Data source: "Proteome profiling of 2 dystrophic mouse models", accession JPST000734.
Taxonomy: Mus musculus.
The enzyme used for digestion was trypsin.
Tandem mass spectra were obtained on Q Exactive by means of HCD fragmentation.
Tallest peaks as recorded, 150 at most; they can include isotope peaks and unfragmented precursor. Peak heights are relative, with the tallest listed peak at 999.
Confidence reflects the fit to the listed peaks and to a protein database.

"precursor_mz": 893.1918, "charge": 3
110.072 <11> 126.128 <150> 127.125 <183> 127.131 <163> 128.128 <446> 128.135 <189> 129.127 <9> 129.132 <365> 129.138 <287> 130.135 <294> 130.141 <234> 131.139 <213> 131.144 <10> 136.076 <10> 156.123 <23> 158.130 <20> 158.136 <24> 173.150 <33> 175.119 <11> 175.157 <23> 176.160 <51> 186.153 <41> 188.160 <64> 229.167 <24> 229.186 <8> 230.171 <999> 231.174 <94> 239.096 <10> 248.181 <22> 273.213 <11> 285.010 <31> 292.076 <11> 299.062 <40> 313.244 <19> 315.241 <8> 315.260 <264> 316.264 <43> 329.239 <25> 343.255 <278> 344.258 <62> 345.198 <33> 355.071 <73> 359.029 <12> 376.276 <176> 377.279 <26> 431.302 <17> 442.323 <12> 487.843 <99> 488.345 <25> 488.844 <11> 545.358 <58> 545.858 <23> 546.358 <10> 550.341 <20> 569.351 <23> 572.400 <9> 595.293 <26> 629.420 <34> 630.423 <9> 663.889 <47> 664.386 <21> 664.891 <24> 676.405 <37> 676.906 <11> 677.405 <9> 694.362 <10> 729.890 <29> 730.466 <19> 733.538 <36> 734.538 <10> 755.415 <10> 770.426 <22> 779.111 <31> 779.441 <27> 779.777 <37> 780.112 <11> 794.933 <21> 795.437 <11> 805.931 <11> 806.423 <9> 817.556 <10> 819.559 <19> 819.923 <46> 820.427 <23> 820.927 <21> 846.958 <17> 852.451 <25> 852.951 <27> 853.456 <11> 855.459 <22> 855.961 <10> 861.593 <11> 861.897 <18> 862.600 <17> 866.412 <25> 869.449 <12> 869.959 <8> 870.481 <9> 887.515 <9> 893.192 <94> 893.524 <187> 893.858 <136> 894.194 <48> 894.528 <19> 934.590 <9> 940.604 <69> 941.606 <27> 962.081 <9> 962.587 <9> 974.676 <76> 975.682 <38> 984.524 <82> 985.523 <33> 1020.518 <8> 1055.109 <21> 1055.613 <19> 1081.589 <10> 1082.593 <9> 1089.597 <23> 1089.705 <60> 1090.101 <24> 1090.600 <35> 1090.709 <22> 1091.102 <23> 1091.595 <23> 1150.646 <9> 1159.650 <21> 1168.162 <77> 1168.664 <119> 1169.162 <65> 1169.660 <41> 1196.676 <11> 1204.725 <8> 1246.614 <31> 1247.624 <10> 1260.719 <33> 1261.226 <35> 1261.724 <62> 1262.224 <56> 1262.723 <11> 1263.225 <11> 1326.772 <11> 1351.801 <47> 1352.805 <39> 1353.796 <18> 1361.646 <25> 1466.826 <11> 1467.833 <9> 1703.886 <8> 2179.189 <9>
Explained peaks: 376.276 y1 +K(tmt) | 733.538 y2 +K(tmt) | 861.593 y3 +Q | 431.302 y3++ | 974.676 y4 +I | 487.843 y4++ | 1089.705 y5 +D | 545.358 y5++ | 1204.725 y6 +D | 1351.801 y7 +F | 676.405 y7++ | 1466.826 y8 +D | 962.081 y10++ +K(tmt)V | 1055.109 y12++ +GE | 1168.162 y14++ +PE | 779.111 y14+++ | 343.255 b1 +(tmt)-I | 569.351 b3 +PE | 755.415 b5 +GE | 1326.772 b8 +K(tmt)VD | 663.889 b8++ | 794.933 b10++ +FD | 1703.886 b11 +D | 852.451 b11++ | 1159.650 y14-NH3++ | 315.260 a1 | 887.515 p-NH3+++ | 893.192 p+++ | 770.426 internal-PEGEK(tmt) | 230.171 cleaved tag | 126.128 tag reporter | 127.125 tag reporter | 127.131 tag reporter | 128.128 tag reporter | 128.135 tag reporter | 129.127 tag reporter | 129.132 tag reporter | 129.138 tag reporter | 130.135 tag reporter | 130.141 tag reporter | 131.139 tag reporter | 131.144 tag reporter | 231.174 cleaved tag M+1 | 316.264 a1 M+1 | 344.258 b1 M+1 | 377.279 y1 M+1 | 488.345 y4++ M+1 | 488.844 y4++ M+2 | 545.858 y5++ M+1 | 546.358 y5++ M+2 | 664.386 b8++ M+1 | 664.891 b8++ M+2 | 676.906 y7++ M+1 | 677.405 y7++ M+2 | 734.538 y2 M+1 | 779.441 y14+++ M+1 | 779.777 y14+++ M+2 | 780.112 y14+++ M+3 | 795.437 b10++ M+1 | 852.951 b11++ M+1 | 853.456 b11++ M+2 | 893.524 p+++ M+1 | 893.858 p+++ M+2 | 894.194 p+++ M+3 | 962.587 y10++ M+1 | 975.682 y4 M+1 | 1055.613 y12++ M+1 | 1090.709 y5 M+1 | 1168.664 y14++ M+1 | 1169.162 y14++ M+2 | 1169.660 y14++ M+3 | 1352.805 y7 M+1 | 1467.833 y8 M+1
Proposed peptide: (tmt)-IPEGEK(tmt)VDFDDIQK(tmt)K(tmt)
ID confidence: 0.99
Chemical formula: C110[13C]16H205N23[15N]4O35
Calculated mass: 2676.5510 Da
Error: +1.0 ppm
Backbone bonds with an ion: 11 of 14
Protein: Troponin T, fast skeletal muscle (Tnnt3, Q9QZ47)
Location: 62-76
Neutral mass: 2676.554 Da
Order taken from the database: P2-E3, G4-E5, K6-V7